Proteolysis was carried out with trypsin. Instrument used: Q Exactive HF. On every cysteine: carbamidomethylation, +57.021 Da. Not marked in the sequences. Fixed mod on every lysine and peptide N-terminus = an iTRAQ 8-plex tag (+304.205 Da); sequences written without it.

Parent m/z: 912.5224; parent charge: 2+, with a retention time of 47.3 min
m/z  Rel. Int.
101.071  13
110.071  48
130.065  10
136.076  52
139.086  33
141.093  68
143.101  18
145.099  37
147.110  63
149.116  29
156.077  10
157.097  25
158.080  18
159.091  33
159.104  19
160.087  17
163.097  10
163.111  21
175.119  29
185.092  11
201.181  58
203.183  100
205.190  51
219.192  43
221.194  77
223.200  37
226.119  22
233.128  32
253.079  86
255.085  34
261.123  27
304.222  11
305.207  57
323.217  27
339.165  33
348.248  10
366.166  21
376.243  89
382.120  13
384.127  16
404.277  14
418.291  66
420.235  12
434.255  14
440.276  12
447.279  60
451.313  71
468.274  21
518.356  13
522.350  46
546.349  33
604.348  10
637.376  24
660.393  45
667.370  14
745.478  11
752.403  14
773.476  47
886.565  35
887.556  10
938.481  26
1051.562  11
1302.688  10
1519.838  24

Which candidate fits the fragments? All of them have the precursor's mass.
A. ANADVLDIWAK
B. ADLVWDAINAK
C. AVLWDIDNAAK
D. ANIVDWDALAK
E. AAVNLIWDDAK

E

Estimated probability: 99%
Annotated peaks: 159.091 is immonium W, 305.207 is intact tag, 348.248 is a1, 376.243 is b1, 447.279 is b2, 451.313 is y1, 518.356 is a3, 522.350 is y2, 546.349 is b3, 637.376 is y3, 660.393 is b4, 745.478 is a5, 752.403 is y4, 773.476 is b5, 886.565 is b6, 938.481 is y5, 1051.562 is y6, 1302.688 is b9